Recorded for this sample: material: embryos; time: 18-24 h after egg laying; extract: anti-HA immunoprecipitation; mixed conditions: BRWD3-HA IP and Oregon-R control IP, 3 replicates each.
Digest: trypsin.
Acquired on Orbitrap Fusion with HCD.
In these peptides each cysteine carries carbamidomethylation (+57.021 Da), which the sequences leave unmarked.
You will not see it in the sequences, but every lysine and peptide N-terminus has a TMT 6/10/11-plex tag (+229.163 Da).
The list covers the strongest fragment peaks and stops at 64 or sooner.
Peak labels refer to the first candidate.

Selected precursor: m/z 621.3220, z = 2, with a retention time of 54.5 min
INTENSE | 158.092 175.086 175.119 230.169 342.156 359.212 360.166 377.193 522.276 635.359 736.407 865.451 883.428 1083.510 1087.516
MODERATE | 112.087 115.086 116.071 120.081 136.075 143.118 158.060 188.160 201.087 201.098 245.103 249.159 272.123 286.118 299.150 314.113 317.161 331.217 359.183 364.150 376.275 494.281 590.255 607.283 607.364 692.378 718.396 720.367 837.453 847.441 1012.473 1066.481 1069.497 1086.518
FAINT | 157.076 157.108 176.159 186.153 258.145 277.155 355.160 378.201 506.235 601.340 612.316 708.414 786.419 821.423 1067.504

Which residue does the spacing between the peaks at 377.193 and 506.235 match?
The gap is 129.042, which matches glutamate (E), residue mass 129.043.

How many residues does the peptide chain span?
7 residues long.

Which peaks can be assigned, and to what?
175.119,y1 +R
377.193,y2 +W(ox)
506.235,y3 +E
607.283,y4 +T
720.367,y5 +I
883.428,y6 +Y
359.212,b1 +E
522.276,b2 +Y
635.359,b3 +I
736.407,b4 +T
865.451,b5 +E
157.108,y1-H2O
158.092,y1-NH3
359.183,y2-H2O
360.166,y2-NH3
590.255,y4-NH3
718.396,b4-H2O
847.441,b5-H2O
331.217,a1
494.281,a2
607.364,a3
708.414,a4
837.453,a5
612.316,parent-H2O++
249.159,internal YI-CO
277.155,internal YI
378.201,internal YIT
112.087,immonium R-NH3
136.075,immonium Y
230.169,cleaved tag

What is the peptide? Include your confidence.
#1 EYITEW(ox)R: 90%

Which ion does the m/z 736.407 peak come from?
m/z 736.407 is identified as b4, representing the first 4 residues (EYIT), charge 1+.

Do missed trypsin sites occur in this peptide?
No missed sites.

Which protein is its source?
Troponin T, skeletal muscle (up, P19351), residues 55 to 61; the same sequence is also encoded elsewhere (other genes: 1).

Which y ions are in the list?
y1, y2, y3, y4, y5 and y6.